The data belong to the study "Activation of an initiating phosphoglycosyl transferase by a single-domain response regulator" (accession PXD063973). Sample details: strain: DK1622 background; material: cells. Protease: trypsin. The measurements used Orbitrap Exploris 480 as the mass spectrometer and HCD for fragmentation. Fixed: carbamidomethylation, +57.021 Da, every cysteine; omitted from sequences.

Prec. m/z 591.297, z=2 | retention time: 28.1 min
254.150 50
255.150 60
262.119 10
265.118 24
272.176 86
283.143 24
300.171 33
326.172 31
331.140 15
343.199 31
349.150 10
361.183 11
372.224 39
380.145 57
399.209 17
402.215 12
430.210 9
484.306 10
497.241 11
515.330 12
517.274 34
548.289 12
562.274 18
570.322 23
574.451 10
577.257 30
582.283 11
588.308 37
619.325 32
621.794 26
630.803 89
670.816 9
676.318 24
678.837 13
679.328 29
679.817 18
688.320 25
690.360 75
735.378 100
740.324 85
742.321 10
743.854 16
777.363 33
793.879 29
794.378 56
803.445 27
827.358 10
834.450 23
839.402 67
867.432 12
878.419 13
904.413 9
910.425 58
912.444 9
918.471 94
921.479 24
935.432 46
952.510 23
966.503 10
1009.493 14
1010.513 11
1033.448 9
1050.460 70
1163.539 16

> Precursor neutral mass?
Subtract 1.00728 from the m/z and multiply the result by 2: 1180.579 Da.

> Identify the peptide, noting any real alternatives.
ATVAVYSEADR
Match confidence: 0.90
Alternatives: none in contention

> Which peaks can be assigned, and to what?
740.324,y(6)
910.425,y(8)
254.150,b(3)-18
343.199,b(4)
577.257,y(5)
1009.493,y(9)
361.183,y(3)
582.283,p-18^2+